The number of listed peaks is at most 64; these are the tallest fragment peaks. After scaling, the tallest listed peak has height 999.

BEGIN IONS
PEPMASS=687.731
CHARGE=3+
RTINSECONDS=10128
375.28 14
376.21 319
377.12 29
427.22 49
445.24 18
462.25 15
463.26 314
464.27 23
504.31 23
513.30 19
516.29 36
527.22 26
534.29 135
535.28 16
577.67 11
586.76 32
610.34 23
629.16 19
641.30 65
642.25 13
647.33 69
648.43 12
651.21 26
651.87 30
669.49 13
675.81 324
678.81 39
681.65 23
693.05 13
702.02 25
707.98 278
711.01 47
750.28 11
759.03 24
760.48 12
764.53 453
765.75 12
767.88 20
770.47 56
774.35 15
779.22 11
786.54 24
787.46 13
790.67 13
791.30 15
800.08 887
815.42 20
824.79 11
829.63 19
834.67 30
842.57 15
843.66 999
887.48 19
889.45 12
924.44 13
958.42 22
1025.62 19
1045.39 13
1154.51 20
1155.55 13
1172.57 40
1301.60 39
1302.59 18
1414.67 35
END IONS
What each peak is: 376.21 -> y(1), 463.26 -> y(2), 534.29 -> y(3), 647.33 -> y(4), 711.01 -> y(11)^2, 527.22 -> b(5), 641.30 -> b(6), 1154.51 -> b(11), 1301.60 -> b(12), 651.21 -> b(12)^2, 1414.67 -> b(13), 707.98 -> b(13)^2, 764.53 -> b(14)^2, 800.08 -> b(15)^2, 843.66 -> b(16)^2, 516.29 -> y(3)-H2O, 702.02 -> y(11)-H2O^2, 759.03 -> y(12)-H2O^2, 681.65 -> p-H2O^3, 377.12 -> y(1) isotope, 464.27 -> y(2) isotope, 535.28 -> y(3) isotope, 642.25 -> b(6) isotope, 648.43 -> y(4) isotope, 1155.55 -> b(11) isotope, 1302.59 -> b(12) isotope
Call: TLAQLNPESSLFIIASK(tmt)
Probability: 90%
Other possibilities: (tmt)-EEGMRAVLDALLASK(tmt) [10%]
PTMs: a TMT 6/10/11-plex tag on K17
Elemental formula: C91[13C]4H158N21[15N]O28
Bond coverage: 8 of 16
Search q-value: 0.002
Neutral mass: 2060.171 Da

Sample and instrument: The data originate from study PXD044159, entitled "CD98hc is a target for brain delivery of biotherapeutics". The biological source of the sample is Homo sapiens. The proteins had been digested by trypsin. The mass spectrometer used was Orbitrap Fusion, with CID as the fragmentation method. Low-resolution MS/MS; allow 0.5 m/z on fragment masses.